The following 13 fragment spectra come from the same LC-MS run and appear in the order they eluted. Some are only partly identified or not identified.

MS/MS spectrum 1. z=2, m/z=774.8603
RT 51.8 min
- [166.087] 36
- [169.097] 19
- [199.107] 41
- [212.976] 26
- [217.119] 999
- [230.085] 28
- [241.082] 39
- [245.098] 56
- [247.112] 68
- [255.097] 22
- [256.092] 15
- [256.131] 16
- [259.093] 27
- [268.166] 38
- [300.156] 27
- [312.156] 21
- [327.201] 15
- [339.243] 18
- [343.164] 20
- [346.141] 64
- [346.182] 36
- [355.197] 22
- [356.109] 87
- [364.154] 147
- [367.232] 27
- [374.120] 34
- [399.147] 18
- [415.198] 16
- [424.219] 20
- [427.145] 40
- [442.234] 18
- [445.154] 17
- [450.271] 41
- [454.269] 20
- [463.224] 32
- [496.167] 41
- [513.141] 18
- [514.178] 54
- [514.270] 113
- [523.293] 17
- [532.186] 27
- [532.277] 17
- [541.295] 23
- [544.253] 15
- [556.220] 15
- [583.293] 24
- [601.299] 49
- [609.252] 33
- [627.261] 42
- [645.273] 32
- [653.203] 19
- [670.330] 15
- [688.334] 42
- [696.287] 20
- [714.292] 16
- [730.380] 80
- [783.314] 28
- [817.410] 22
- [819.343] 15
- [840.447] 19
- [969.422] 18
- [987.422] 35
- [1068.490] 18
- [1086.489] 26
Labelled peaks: 217.119 is y2 +PT | 364.154 is y3 +M[Oxidation] | 463.224 is y4 +V | 730.380 is y7 +PAV | 817.410 is y8 +S | 259.093 is b2 +EE | 374.120 is b3 +D | 445.154 is b4 +A | 532.186 is b5 +S | 645.273 is b6 +L | 819.343 is b8 +SS | 987.422 is b10 +PA | 1086.489 is b11 +V | 199.107 is y2-H2O | 300.156 is y3-CH4SO | 346.141 is y3-H2O | 840.447 is y9-CH4SO | 241.082 is b2-H2O | 356.109 is b3-H2O | 427.145 is b4-H2O | 514.178 is b5-H2O | 627.261 is b6-H2O | 714.292 is b7-H2O | 969.422 is b10-H2O | 1068.490 is b11-H2O | 169.097 is internal PA | 245.098 is internal M[Oxidation]P | 247.112 is internal VM[Oxidation] | 256.131 is internal SPA | 268.166 is internal PAV | 343.164 is internal SSPA | 346.182 is internal VVM[Oxidation] | 355.197 is internal SPAV | 367.232 is internal PAVV | 514.270 is internal PAVVM[Oxidation]
Leading candidate: EEDASLSSPAVVM[Oxidation]PT (high)

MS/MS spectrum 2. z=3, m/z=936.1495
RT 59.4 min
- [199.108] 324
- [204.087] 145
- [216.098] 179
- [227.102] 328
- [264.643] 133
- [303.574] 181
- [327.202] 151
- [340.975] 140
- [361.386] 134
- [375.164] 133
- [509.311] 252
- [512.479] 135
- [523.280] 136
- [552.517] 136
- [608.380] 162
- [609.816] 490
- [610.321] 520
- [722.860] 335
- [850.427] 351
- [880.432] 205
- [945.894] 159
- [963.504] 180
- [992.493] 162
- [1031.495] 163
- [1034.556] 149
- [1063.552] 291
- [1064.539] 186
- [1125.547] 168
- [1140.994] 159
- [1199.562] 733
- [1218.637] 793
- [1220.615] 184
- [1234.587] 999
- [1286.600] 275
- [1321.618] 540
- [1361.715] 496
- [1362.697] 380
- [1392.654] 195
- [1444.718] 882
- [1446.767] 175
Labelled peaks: 850.427 is y8 | 963.504 is y9 +L | 1034.556 is y10 +A | 1218.637 is y12 +PS | 609.816 is y12 2+ | 1444.718 is y14 +PE | 722.860 is y14 2+ | 216.098 is b2 +SQ | 1063.552 is b11 | 1361.715 is b15 | 523.280 is b11-H2O 2+ | 610.321 is y12 2+ iso1
Leading candidate: SQSLPHAATVALGGAPEPSALSTSALSER selected as M+1 (fairly high)

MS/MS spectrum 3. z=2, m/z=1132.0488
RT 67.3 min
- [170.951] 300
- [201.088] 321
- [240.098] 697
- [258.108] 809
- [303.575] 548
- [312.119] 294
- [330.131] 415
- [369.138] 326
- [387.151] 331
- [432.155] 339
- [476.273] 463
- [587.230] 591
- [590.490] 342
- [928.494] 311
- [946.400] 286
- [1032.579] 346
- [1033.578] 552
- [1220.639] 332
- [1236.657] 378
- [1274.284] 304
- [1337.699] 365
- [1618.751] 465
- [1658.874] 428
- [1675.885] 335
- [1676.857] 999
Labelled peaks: none
Leading candidate: unidentified

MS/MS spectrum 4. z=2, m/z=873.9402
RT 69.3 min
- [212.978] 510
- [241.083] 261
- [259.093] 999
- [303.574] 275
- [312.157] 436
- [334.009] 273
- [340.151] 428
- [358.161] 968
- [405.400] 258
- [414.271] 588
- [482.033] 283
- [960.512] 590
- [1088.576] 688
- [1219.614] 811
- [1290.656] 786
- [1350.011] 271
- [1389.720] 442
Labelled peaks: 414.271 is y4 | 960.512 is y8 | 1088.576 is y9 +Q | 1219.614 is y10 +M | 1290.656 is y11 +A | 1389.720 is y12 +V | 259.093 is b2 +EE | 358.161 is b3 +V | 241.083 is b2-H2O | 340.151 is b3-H2O
Leading candidate: EEVVAMQSW[Dioxidation]LQGPLK (fairly high)

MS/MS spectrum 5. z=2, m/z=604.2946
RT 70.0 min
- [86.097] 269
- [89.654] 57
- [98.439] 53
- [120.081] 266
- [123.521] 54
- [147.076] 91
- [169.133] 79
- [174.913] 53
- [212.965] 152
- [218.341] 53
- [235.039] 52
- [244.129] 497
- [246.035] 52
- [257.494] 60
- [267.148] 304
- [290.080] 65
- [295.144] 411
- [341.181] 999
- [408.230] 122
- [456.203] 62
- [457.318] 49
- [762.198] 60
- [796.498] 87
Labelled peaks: 147.076 is y1 +Q | 244.129 is y2 +P | 341.181 is y3 +P | 456.203 is y4 +D | 295.144 is b2 +FF | 408.230 is b3 +I | 267.148 is a2 | 290.080 is internal C[Propionamide]D | 86.097 is immonium L/I | 120.081 is immonium F
Leading candidate: FFIVAC[Propionamide]DPPQ (high)

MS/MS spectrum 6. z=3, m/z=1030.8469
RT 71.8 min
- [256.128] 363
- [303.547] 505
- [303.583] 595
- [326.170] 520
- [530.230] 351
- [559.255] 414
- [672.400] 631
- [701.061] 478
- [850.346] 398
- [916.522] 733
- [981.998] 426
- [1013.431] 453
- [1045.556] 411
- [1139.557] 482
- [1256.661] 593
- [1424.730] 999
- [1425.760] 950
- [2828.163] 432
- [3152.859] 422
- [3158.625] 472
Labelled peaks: 672.400 is y6 | 916.522 is y8 +PF | 1256.661 is y11 +PDQ | 1424.730 is y13 +PA | 1013.431 is b9-NH3 | 326.170 is internal LDP | 559.255 is internal PSNLM[Oxidation]
Leading candidate: ENLDPSNLM[Oxidation]PPPNQTPAPDQPFPLSTVR selected as M+2 (very low) / ENLDPSNLM[Oxidation]PPPN[Deamidated]QTPAPDQPFPLSTVR selected as M+1 (very low)
The 1 Da shift has two readings: isotope or deamidation.

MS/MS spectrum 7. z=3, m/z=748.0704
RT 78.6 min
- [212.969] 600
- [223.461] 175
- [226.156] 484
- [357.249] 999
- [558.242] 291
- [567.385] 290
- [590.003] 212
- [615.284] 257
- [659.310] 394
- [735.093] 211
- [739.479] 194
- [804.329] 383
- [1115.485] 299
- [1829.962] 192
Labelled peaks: 357.249 is y3 +PKL | 567.385 is y5 +PI | 804.329 is b7 | 659.310 is b12 2+ | 1115.485 is b10-H2O | 558.242 is b10-H2O 2+ | 226.156 is internal PK
Leading candidate: RGTDEC[Propionamide]AIESIALAATPIPKL selected as M+2 (fairly high)

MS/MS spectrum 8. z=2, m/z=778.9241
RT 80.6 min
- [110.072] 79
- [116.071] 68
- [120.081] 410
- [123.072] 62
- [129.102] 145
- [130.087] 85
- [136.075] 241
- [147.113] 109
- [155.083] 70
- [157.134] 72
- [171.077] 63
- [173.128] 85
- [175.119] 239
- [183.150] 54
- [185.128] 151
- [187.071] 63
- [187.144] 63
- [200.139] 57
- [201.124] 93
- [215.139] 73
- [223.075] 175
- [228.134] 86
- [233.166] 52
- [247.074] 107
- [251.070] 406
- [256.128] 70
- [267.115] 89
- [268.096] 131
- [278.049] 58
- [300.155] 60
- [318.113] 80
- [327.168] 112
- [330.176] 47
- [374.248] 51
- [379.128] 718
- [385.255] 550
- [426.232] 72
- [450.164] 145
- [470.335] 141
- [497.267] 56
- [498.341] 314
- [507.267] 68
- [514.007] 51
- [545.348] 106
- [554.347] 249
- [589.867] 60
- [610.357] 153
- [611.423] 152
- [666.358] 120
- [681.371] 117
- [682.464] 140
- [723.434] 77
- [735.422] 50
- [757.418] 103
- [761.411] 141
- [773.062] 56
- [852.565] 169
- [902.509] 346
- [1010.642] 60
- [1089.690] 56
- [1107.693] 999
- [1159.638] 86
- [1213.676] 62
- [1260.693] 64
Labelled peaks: 175.119 is y1 +R | 385.255 is y3 +PL | 498.341 is y4 +L | 611.423 is y5 +L | 682.464 is y6 +A | 852.565 is y8 +GL | 1010.642 is y10 +GT | 1107.693 is y11 +P | 554.347 is y11 2+ | 589.867 is y12 2+ +A | 251.070 is b2 +C[Trioxidation]V | 379.128 is b3 +Q | 450.164 is b4 +A | 1089.690 is y11-H2O | 545.348 is y11-H2O 2+ | 223.075 is a2 | 155.083 is internal PG | 157.134 is internal LA-CO | 185.128 is internal LA | 200.139 is internal VQ-CO | 228.134 is internal VQ | 256.128 is internal PGT | 327.168 is internal APGT | 426.232 is internal PGTGL
Leading candidate: C[Trioxidation]VQAPGTGLALLPLR (fairly high)

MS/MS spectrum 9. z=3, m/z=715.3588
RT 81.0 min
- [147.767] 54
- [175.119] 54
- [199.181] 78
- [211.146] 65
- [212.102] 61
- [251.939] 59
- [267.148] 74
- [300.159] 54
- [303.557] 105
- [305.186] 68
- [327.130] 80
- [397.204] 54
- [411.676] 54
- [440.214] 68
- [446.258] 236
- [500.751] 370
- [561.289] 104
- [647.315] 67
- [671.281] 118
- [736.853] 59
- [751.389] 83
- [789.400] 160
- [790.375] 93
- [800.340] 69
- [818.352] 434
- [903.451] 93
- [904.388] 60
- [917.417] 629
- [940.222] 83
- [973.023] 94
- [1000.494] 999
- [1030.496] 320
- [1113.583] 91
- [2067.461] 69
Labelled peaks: 446.258 is y4 | 561.289 is y5 +D | 789.400 is y7 +DI | 903.451 is y8 +N | 1000.494 is y9 +P | 500.751 is y9 2+ | 1113.583 is y10 +L | 671.281 is b6 | 818.352 is b7 +F | 917.417 is b8 +V | 1030.496 is b9 +L | 800.340 is b7-H2O | 211.146 is internal LP | 212.102 is internal PN | 327.130 is internal PND | 440.214 is internal LPND
Leading candidate: SHDLSMFVLLPNDIDGLEK selected as M+1 (fairly high)

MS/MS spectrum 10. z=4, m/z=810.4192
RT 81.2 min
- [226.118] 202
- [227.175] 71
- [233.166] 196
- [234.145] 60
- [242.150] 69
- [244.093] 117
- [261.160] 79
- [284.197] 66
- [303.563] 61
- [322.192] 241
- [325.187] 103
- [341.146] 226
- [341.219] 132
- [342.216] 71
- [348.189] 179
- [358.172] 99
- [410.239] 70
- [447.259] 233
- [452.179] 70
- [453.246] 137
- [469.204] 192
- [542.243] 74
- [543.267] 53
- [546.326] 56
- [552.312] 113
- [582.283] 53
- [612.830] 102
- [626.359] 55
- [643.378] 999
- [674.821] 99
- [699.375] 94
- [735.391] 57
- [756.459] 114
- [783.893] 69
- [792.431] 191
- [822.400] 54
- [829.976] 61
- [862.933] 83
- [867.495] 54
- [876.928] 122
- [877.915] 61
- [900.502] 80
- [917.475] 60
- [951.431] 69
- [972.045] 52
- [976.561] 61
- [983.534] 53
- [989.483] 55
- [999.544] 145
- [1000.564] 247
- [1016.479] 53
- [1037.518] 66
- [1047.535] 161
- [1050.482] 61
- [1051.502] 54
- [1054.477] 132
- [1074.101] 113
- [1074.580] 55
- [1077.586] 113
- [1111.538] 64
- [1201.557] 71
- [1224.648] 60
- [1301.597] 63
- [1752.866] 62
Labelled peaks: 234.145 is y2 +SK | 348.189 is y3 +N | 447.259 is y4 +V | 546.326 is y5 +V | 643.378 is y6 +P | 322.192 is y6 2+ | 756.459 is y7 +L | 999.544 is y9 +DQ | 1224.648 is y11 +PQ | 612.830 is y11 2+ | 261.160 is b2 +LF | 626.359 is y6-NH3 | 867.495 is y8-NH3 | 233.166 is a2 | 242.150 is internal ALG | 325.187 is internal PNL | 341.146 is internal PQD | 341.219 is internal LQV | 410.239 is internal PVVN | 453.246 is internal PNLQ | 469.204 is internal PQDQ | 552.312 is internal PNLQV
Leading candidate: LFPNLQVFPALGNHDYWPQDQLPVVNSK selected as M+2 (medium) / LFPN[Deamidated]LQVFPALGNHDYWPQDQLPVVNSK selected as M+1 (very low)
The 1 Da shift has two readings: isotope or deamidation.

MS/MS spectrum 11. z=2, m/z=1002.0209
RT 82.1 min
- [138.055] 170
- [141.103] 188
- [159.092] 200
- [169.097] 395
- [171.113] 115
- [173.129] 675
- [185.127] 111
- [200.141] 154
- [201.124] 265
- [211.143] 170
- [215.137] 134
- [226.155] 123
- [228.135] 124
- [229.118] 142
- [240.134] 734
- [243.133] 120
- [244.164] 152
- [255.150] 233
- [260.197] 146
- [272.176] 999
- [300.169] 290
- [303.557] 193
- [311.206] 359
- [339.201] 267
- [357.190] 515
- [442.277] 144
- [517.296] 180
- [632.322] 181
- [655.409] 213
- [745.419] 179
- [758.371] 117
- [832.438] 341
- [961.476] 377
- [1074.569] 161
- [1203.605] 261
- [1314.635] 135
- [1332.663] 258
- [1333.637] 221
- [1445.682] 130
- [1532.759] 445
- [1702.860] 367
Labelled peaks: 260.197 is y2 +IK | 517.296 is y4 +QE | 632.322 is y5 +D | 745.419 is y6 +I | 832.438 is y7 +S | 961.476 is y8 +E | 1074.569 is y9 +I | 1203.605 is y10 +E | 1332.663 is y11 +E | 1532.759 is y13 +SL | 1702.860 is y15 +GI | 300.169 is b2 +WI | 357.190 is b3 +G | 1314.635 is y11-H2O | 758.371 is y13-NH3 2+ | 272.176 is a2 | 171.113 is internal IG | 173.129 is internal IS-CO | 201.124 is internal IS | 215.137 is internal LE-CO | 229.118 is internal ID | 243.133 is internal LE | 159.092 is immonium W
Leading candidate: WIGISLEEIESIDQEIK selected as M+1 (high)

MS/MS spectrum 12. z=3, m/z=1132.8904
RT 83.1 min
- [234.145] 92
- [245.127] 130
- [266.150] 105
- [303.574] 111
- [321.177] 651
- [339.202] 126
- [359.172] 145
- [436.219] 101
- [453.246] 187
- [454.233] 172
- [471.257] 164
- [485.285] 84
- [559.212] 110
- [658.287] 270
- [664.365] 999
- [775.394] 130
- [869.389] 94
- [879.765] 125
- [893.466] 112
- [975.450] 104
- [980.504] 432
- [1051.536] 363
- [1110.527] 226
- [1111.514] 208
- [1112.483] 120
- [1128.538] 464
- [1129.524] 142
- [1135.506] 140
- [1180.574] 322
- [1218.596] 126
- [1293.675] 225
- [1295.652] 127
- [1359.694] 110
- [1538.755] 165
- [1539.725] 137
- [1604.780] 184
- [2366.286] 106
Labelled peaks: 234.145 is y2 +SK | 321.177 is y3 +S | 664.365 is y6 +PFV | 893.466 is y8 +TQ | 980.504 is y9 +S | 1051.536 is y10 +A | 1180.574 is y11 +E | 1293.675 is y12 +L | 1538.755 is y14 +C[Propionamide]A | 471.257 is b5 | 1128.538 is b11 | 775.394 is y7-NH3 | 453.246 is b5-H2O | 454.233 is b5-NH3 | 1110.527 is b11-H2O | 1111.514 is b11-NH3 | 245.127 is internal PF | 339.202 is internal PLQ | 359.172 is internal LC[Propionamide]A | 658.287 is internal PAC[Propionamide]SEV
Leading candidate: GQLTAPAC[Propionamide]SEVPLQDYLC[Propionamide]ALEASTQPFVSSK selected as M+1 (fairly high)

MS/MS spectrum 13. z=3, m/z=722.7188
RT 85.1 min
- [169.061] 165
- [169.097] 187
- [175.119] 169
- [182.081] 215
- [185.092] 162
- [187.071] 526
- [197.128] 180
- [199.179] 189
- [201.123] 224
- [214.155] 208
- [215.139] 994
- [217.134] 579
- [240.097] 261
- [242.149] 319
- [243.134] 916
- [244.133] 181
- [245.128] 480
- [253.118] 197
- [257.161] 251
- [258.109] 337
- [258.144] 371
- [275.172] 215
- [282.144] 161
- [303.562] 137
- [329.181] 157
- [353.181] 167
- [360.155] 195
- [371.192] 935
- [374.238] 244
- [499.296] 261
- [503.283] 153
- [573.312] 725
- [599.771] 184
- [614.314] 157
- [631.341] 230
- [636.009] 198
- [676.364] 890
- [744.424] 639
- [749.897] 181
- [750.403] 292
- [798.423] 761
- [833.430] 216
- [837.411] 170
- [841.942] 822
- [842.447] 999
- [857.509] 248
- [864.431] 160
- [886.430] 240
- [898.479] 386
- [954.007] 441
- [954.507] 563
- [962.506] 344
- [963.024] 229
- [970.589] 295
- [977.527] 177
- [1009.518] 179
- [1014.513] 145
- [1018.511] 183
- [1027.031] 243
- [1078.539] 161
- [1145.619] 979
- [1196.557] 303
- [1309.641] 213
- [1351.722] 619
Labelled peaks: 275.172 is y2 +QK | 374.238 is y3 +V | 503.283 is y4 +E | 631.341 is y5 +Q | 744.424 is y6 +L | 857.509 is y7 +L | 970.589 is y8 +L | 1351.722 is y11 +PFD[Cation:Na] | 676.364 is y11 2+ | 749.897 is y12 2+ +F | 798.423 is y13 2+ +P | 841.942 is y14 2+ +S | 898.479 is y15 2+ +L | 962.506 is y16 2+ +Q | 1027.031 is y17 2+ +E | 243.134 is b2 +IE | 371.192 is b3 +Q | 1196.557 is b10 | 1309.641 is b11 +L | 257.161 is y2-H2O | 258.144 is y2-NH3 | 614.314 is y5-NH3 | 833.430 is y14-NH3 2+ | 954.007 is y16-NH3 2+ | 1018.511 is y17-NH3 2+ | 353.181 is b3-H2O | 215.139 is a2 | 185.092 is internal SP | 201.123 is internal LS | 214.155 is internal QL-CO | 217.134 is internal PF-CO | 240.097 is internal EQ-H2O | 242.149 is internal QL | 245.128 is internal PF | 258.109 is internal EQ | 329.181 is internal QLS | 750.403 is y12 2+ iso1 | 842.447 is y14 2+ iso1 | 954.507 is y16-NH3 2+ iso1
Leading candidate: IEQLSPFPFDLLLQEVQK and a sodium ion in place of a proton (+21.982 Da), position not fixed by the fragments (fairly high)

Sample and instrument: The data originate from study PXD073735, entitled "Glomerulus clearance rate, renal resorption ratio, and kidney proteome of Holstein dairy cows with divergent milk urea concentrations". The sample was obtained from Bos taurus. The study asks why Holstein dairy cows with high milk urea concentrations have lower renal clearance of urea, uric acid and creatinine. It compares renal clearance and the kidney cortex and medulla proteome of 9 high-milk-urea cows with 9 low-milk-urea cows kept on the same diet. Sample conditions: strain: German Holstein; material: kidney cortex and medulla; medium: total mixed ration, 15% crude protein. Protein digestion was performed with trypsin. The experiment used Q Exactive HF as its mass spectrometer.